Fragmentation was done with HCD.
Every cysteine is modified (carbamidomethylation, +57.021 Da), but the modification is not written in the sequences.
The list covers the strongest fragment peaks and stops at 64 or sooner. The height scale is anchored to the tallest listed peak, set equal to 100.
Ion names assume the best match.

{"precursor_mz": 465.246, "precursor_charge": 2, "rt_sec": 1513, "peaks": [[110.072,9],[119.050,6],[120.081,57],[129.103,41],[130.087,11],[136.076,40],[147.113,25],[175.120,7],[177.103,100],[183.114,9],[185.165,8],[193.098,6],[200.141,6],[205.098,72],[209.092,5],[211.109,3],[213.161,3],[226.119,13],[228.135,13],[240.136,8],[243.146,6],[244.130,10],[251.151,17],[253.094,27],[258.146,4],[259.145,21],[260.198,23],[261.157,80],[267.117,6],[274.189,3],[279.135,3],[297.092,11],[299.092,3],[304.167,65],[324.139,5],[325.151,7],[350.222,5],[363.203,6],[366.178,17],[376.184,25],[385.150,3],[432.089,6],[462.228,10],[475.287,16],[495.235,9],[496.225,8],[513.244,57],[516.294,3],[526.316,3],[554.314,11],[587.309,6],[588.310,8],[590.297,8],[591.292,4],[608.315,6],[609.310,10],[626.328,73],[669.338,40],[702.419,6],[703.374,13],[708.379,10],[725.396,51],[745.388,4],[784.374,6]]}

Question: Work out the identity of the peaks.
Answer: 147.113 [y1 +K] | 261.157 [y2 +N] | 376.184 [y3 +D] | 513.244 [y4 +H] | 626.328 [y5 +L] | 725.396 [y6 +V] | 363.203 [y6^2] | 205.098 [b2 +GF] | 304.167 [b3 +V] | 554.314 [b5 +LH] | 669.338 [b6 +D] | 129.103 [y1-H2O] | 130.087 [y1-NH3] | 243.146 [y2-H2O] | 244.130 [y2-NH3] | 495.235 [y4-H2O] | 608.315 [y5-H2O] | 177.103 [a2] | 526.316 [a5] | 185.165 [int. VL-CO] | 213.161 [int. VL] | 251.151 [int. LH] | 253.094 [int. HD] | 350.222 [int. VLH] | 366.178 [int. LHD] | 110.072 [H immonium] | 120.081 [F immonium]

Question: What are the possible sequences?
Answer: GFVLHDNK (99%)

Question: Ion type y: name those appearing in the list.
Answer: y1, y2, y3, y4, y5 and y6.

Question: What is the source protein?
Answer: Tolloid-like protein 1 (TLL1, O43897), residues 759 to 766 (not unique: other genes encoding it, 1).

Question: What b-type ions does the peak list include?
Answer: b2, b3, b5 and b6.

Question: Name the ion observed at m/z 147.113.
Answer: The ion at m/z 147.113 is y1, corresponding to the last residue (K), charge 1+.